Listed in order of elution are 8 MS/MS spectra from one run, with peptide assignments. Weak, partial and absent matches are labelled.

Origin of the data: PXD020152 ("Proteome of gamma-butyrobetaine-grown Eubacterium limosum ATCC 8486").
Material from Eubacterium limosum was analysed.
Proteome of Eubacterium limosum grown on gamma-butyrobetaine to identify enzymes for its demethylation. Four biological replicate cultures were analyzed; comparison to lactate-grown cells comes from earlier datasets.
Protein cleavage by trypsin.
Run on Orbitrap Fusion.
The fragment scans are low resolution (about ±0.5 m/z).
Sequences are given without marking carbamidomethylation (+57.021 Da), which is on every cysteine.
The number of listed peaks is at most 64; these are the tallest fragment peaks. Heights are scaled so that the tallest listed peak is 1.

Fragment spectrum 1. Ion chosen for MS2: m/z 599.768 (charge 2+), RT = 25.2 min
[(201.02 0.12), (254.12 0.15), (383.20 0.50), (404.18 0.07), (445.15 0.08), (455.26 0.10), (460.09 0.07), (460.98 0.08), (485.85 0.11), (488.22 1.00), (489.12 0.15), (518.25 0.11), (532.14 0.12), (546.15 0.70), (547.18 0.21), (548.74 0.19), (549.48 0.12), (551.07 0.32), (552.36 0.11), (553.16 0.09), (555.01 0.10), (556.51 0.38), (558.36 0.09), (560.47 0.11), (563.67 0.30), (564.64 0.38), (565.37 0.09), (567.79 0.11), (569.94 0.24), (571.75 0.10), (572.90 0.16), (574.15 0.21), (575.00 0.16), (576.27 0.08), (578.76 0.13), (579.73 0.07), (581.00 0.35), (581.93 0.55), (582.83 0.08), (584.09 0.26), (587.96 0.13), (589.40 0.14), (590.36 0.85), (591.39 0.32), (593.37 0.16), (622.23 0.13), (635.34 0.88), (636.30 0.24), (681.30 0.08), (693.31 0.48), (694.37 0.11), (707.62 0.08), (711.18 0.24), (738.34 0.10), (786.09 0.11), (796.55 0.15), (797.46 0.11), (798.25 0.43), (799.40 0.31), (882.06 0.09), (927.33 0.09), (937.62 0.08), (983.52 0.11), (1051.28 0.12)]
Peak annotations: 488.22 y4, 635.34 y5, 798.25 y6, 927.33 y7, 201.02 b2, 711.18 b6, 937.62 b8, 254.12 b3-H2O, 383.20 b4-H2O, 546.15 b5-H2O, 693.31 b6-H2O, 590.36 precursor-H2O²⁺, 489.12 y4+i, 547.18 b5-H2O+i, 636.30 y5+i, 694.37 b6-H2O+i
Proposed sequence: EAAEYFPEDK (near certain, 99%)
Calculated monoisotopic mass: 1197.5190 Da
Cleavages seen: 6 of 9
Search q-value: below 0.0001
Protein's organism: Eubacterium limosum
Measured neutral mass: 1197.521 Da

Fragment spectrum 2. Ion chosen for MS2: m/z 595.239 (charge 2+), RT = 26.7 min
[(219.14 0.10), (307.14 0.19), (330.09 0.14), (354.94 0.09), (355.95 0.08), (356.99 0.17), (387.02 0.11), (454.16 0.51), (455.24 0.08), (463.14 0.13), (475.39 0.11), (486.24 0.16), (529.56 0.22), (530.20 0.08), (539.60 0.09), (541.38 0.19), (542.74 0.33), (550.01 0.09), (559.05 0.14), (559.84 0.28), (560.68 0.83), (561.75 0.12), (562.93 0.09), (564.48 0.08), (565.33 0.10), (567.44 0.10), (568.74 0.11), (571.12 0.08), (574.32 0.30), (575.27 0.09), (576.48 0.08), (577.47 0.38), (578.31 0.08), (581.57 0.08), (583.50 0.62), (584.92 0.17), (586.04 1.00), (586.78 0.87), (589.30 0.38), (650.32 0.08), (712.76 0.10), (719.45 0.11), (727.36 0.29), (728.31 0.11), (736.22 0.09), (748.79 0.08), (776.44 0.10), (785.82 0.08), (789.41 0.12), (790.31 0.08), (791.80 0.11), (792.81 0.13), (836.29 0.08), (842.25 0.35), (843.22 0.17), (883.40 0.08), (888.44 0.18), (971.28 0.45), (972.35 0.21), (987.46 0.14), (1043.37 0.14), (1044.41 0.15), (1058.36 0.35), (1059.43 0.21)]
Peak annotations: 307.14 y2, 454.16 y3, 567.44 y4, 727.36 y5, 842.25 y6, 971.28 y7, 486.24 y7²⁺, 1058.36 y8, 219.14 b2, 463.14 b4, 736.22 b6, 883.40 b7, 1043.37 b8, 330.09 b3-H2O, 586.04 precursor-H2O²⁺, 455.24 y3+i, 728.31 y5+i, 843.22 y6+i, 972.35 y7+i, 1059.43 y8+i
Proposed sequence: MSEDCIFCK (near certain, 99%)
Calculated monoisotopic mass: 1188.4614 Da
Cleavages seen: 8 of 8
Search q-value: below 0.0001
Protein's organism: Eubacterium limosum
Measured neutral mass: 1188.463 Da

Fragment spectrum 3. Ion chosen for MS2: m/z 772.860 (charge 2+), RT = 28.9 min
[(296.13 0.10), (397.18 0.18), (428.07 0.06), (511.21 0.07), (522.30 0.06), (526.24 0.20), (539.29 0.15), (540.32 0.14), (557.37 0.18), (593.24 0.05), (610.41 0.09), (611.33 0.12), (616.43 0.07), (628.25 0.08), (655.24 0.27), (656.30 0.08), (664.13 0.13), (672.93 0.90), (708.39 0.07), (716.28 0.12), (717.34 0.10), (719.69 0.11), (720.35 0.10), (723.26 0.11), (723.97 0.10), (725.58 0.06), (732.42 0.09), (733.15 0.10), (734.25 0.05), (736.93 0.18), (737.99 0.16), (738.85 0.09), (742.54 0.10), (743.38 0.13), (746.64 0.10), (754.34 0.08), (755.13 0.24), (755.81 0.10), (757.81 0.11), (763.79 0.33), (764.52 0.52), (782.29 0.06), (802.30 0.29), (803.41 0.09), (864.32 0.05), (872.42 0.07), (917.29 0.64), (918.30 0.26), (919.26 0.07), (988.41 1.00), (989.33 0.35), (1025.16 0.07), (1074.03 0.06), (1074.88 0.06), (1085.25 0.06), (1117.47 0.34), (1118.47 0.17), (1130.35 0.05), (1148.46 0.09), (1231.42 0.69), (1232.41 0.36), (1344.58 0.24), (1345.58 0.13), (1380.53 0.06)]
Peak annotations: 397.18 y3, 526.24 y4, 655.24 y5, 802.30 y6, 917.29 y7, 988.41 y8, 1117.47 y9, 1231.42 y10, 616.43 y10²⁺, 1344.58 y11, 672.93 y11²⁺, 723.26 y12²⁺, 557.37 b5, 628.25 b6, 743.38 b7, 1148.46 b10, 296.13 b3-H2O, 539.29 b5-H2O, 611.33 b6-NH3, 872.42 b8-H2O, 1130.35 b10-H2O, 1380.53 b12-H2O, 763.79 precursor-H2O²⁺, 656.30 y5+i, 803.41 y6+i, 918.30 y7+i, 989.33 y8+i, 1118.47 y9+i, 1232.41 y10+i, 1345.58 y11+i
Proposed sequence: VTINEADFEESYK (near certain, 99%)
Calculated monoisotopic mass: 1543.7042 Da
Cleavages seen: 10 of 12
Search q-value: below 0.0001
Protein's organism: Eubacterium limosum
Measured neutral mass: 1543.705 Da

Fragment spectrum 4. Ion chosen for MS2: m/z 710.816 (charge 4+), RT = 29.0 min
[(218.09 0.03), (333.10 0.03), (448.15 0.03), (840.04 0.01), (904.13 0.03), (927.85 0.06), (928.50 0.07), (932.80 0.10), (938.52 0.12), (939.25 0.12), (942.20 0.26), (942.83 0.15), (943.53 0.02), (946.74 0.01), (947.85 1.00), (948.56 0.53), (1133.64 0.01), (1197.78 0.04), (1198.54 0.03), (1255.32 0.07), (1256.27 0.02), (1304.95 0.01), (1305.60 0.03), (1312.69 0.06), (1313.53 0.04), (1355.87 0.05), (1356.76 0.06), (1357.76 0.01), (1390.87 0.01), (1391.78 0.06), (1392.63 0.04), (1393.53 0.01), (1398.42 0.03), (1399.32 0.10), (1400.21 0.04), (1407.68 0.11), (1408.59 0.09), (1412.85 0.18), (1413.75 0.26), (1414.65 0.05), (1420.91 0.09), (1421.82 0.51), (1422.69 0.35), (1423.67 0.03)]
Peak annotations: 1255.32 y22²⁺, 1312.69 y23²⁺, 1305.60 y11-H2O
Proposed sequence: DTDEEAVSDAEIIEEEETKDKDDSK (toss-up, 60%)
Measured neutral mass: 2839.235 Da

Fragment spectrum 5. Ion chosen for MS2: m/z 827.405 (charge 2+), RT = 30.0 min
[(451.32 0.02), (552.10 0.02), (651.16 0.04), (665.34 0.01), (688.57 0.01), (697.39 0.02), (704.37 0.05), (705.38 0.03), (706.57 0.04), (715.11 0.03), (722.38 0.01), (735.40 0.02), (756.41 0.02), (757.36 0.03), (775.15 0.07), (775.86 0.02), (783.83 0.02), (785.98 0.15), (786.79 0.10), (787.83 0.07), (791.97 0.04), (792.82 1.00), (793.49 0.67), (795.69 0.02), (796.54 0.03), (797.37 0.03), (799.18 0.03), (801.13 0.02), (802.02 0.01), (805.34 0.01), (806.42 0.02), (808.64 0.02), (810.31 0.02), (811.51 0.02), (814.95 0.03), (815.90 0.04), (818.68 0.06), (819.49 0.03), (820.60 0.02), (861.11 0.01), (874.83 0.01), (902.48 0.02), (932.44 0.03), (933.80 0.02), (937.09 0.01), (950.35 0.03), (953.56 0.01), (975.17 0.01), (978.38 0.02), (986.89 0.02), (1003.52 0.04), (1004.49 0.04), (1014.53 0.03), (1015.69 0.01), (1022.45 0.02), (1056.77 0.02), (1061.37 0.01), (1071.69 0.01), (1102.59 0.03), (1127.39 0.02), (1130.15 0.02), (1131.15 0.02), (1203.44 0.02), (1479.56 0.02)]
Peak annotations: 704.37 y6, 1003.52 y9, 1102.59 y10, 552.10 b5, 651.16 b6, 950.35 b9
Proposed sequence: M[+15.9949]M[+15.9949]DAAVAIDGPVYIR (very likely, 90%)
Calculated monoisotopic mass: 1652.7902 Da
Cleavages seen: 3 of 14
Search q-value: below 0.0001
Measured neutral mass: 1652.795 Da

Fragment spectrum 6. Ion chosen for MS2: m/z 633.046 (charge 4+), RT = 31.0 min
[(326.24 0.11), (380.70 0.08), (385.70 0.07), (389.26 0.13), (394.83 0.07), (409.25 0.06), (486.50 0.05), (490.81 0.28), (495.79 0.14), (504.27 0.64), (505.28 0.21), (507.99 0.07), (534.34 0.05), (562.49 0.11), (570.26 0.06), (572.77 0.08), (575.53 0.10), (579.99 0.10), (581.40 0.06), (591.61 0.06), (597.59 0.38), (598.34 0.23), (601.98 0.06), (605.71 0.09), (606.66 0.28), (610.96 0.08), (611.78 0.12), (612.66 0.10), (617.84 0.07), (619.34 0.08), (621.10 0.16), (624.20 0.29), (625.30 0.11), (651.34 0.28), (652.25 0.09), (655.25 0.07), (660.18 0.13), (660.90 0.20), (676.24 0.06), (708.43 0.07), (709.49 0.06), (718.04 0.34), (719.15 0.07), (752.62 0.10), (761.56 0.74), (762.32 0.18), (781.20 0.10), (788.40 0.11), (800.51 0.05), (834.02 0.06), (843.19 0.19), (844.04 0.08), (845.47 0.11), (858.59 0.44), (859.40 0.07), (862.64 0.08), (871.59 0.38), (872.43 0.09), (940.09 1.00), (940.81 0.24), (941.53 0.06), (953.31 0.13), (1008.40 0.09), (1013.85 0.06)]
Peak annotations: 389.26 y3, 504.27 y4, 651.34 y5, 326.24 y5²⁺, 610.96 y9²⁺, 718.04 y11²⁺, 761.56 y12²⁺, 843.19 y13²⁺, 562.49 y13³⁺, 871.59 y14²⁺, 953.31 y15²⁺, 781.20 y19³⁺, 788.40 b7, 394.83 b7²⁺, 845.47 b8, 1008.40 b9, 605.71 b11²⁺, 655.25 b12²⁺, 858.59 b15²⁺, 572.77 b15³⁺, 940.09 b16²⁺, 505.28 y4+i, 652.25 y5+i
Proposed sequence: TSEHGIYGYSDVKYDYFDTLR (near certain, 99%)
Calculated monoisotopic mass: 2528.1496 Da
Cleavages seen: 12 of 20
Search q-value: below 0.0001
Measured neutral mass: 2528.155 Da

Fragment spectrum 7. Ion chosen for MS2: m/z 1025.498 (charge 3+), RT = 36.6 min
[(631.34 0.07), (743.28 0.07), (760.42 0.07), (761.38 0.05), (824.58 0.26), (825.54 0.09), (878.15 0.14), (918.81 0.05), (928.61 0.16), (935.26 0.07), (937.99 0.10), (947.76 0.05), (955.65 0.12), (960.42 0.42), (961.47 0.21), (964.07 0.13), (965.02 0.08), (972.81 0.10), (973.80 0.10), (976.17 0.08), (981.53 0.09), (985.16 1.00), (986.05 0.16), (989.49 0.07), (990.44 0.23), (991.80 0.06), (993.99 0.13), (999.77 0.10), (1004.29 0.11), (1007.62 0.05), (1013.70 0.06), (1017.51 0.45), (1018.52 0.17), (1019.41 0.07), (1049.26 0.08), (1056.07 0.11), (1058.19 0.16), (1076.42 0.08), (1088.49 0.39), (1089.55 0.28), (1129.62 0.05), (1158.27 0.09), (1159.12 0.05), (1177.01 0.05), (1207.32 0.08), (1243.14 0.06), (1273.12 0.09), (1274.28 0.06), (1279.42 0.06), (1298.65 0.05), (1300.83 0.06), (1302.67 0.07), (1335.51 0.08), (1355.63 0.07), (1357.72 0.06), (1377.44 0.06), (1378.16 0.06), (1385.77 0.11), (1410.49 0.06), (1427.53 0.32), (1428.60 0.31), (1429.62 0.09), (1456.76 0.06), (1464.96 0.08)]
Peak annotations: 960.42 y10, 1017.51 y11, 1088.49 y12, 1302.67 y14, 824.58 y17²⁺, 1056.07 y22²⁺, 1129.62 y23²⁺, 1158.27 y24²⁺, 1243.14 y26²⁺, 760.42 b8, 1427.53 b15, 993.99 b20²⁺, 1058.19 b22²⁺, 1335.51 b28²⁺, 1385.77 b29²⁺, 743.28 b8-NH3, 1004.29 b11-NH3, 1410.49 b15-NH3, 928.61 b19-H2O²⁺, 985.16 b20-H2O²⁺, 990.44 y20-NH3²⁺ or y20-H2O²⁺, 961.47 y10+i, 1018.52 y11+i, 1089.55 y12+i, 1428.60 b15+i
Proposed sequence: NGPSYAGIGFGGEGYPTFTIAGPTGEGLTSAK (very likely, 90%)
Calculated monoisotopic mass: 3073.4669 Da
Cleavages seen: 11 of 31
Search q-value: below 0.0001
Measured neutral mass: 3073.472 Da

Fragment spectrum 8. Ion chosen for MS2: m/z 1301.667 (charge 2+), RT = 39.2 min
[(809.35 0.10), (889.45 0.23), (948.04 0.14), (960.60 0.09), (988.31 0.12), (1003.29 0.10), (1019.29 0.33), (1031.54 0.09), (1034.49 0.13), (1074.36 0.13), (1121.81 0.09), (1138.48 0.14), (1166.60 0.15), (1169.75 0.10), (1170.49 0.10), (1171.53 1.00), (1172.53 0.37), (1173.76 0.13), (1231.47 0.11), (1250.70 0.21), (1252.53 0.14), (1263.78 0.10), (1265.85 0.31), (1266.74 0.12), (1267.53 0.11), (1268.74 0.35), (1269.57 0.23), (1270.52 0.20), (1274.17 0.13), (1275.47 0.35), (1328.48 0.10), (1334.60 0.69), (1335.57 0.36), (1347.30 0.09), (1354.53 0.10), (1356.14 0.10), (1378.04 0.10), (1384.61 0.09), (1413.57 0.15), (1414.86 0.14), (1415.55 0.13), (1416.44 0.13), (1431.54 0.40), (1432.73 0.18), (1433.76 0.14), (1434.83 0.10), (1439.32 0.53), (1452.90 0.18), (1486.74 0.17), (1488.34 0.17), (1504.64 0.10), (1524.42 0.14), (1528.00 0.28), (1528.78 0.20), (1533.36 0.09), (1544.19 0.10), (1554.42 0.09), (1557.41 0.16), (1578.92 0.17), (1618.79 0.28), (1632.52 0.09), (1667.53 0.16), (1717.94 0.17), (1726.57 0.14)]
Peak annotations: 1074.36 y10, 1171.53 y11, 1334.60 y12, 1504.64 y14, 1618.79 y15, 1717.94 y16, 1169.75 b12, 1268.74 b13, 1431.54 b14, 1486.74 y14-H2O, 1250.70 b13-H2O, 1172.53 y11+i, 1269.57 b13+i, 1335.57 y12+i, 1432.73 b14+i
Proposed sequence: AADALSWGLVNAVYPADELM[+15.9949]PAALK (very likely, 90%)
Calculated monoisotopic mass: 2601.3149 Da
Cleavages seen: 7 of 24
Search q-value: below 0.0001
Measured neutral mass: 2601.319 Da